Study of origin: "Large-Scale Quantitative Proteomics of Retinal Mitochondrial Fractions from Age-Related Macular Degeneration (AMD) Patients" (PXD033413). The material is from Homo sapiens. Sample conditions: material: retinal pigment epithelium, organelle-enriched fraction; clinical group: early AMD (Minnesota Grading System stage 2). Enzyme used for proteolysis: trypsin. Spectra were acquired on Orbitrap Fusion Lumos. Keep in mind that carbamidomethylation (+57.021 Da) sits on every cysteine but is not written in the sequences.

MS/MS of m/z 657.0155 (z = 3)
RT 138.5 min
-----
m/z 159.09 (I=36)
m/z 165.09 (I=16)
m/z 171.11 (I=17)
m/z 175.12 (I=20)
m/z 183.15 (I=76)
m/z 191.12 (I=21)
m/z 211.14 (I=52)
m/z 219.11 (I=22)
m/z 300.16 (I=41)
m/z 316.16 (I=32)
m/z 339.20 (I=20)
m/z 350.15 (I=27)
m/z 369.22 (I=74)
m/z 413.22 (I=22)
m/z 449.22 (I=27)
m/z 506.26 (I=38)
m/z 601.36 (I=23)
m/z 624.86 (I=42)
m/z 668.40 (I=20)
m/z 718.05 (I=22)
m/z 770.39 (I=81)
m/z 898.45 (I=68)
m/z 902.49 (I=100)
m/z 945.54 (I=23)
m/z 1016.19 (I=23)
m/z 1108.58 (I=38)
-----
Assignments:
175.12,y1+ +R
369.22,y3+ +PP
770.39,y6+ +SWQ
898.45,y7+ +Q
1108.58,y9+ +PL
219.11,b2+ +FA
350.15,b3+ +M
449.22,b4+ +V
902.49,y16-H2O++
191.12,a2+
183.15,internal PL-CO
211.14,internal PL
339.20,internal PLQ
159.09,imm W
Matches:
  FAMVVIAEPLQSWQPPR - 99%
Chemical formula: C92H141N23O23S
Calculated mass: 1968.0291 Da
Intensity explained: 68%
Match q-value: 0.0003
Organism: Homo sapiens